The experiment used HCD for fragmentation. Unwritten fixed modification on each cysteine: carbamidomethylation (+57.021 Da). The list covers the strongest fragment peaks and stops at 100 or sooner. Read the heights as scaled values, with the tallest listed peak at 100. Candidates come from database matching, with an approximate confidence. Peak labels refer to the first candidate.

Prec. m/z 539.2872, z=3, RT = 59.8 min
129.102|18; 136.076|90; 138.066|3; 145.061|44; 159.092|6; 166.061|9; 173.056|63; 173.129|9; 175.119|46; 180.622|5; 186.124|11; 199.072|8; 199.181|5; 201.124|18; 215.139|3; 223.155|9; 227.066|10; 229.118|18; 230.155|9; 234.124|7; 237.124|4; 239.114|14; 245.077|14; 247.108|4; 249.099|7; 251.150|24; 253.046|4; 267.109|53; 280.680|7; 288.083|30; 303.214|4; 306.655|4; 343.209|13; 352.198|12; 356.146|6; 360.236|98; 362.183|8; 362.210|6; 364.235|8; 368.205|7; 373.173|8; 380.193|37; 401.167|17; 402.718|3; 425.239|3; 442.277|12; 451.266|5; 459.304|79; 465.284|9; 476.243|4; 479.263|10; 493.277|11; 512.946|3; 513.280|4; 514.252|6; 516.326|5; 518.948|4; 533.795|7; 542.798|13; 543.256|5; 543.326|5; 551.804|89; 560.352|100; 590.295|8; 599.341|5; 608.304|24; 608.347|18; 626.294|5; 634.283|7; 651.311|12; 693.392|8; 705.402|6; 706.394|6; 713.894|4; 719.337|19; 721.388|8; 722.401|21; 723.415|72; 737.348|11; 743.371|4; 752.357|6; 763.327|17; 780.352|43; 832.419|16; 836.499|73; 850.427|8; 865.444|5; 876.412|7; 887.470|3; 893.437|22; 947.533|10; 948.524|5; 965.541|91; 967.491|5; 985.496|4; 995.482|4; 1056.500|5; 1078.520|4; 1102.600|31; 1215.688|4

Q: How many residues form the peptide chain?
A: Residues: 13.

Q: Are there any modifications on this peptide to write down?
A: Yes; carbamylation on the N-terminus.

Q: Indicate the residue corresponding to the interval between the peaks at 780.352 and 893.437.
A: Taking the difference yields 113.085, in agreement with leucine or isoleucine (L/I), residue mass 113.084.

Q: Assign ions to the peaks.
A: {"y1": 175.12, "y2": 303.21, "y3": 360.24, "y3 2+": 180.62, "y4": 459.30, "y4 2+": 230.16, "y5": 560.35, "y5 2+": 280.68, "y6": 723.42, "y6 2+": 362.21, "y7": 836.50, "y8": 965.54, "y9": 1102.60, "y9 2+": 551.80, "y10": 1215.69, "y10 2+": 608.35, "y12 2+": 722.40, "b1": 173.06, "b2": 288.08, "b3": 401.17, "b4": 514.25, "b5": 651.31, "b6": 780.35, "b7": 893.44, "b8": 1056.50, "y3-NH3": 343.21, "y4-NH3": 442.28, "y5-NH3": 543.33, "y6-H2O": 705.40, "y6-NH3": 706.39, "y8-H2O": 947.53, "y8-NH3": 948.52, "y9-H2O 2+": 542.80, "y10-H2O 2+": 599.34, "y12-NH3 2+": 713.89, "a1": 145.06, "a3": 373.17, "a6": 752.36, "a7": 865.44, "int TV-CO": 173.13, "int GK": 186.12, "int TV": 201.12, "int IH-CO": 223.16, "int DL": 229.12, "int HE-CO": 239.11, "int HE-H2O": 249.10, "int IH": 251.15, "int HE": 267.11, "int IHE-H2O": 362.18, "int LIH": 364.24, "int IHE": 380.19, "int DLIH": 479.26, "int LIHE": 493.28, "int HEIY": 543.26, "imm(Y)": 136.08}

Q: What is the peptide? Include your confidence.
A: (+43.01)-EDLIHEIYTVGKR
How sure: 99%

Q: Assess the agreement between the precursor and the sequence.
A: The calculated m/z is 539.2861, so the error is +2.0 ppm.

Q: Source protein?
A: Large ribosomal subunit protein uL30 (RPL7, P18124), residues 188 to 200.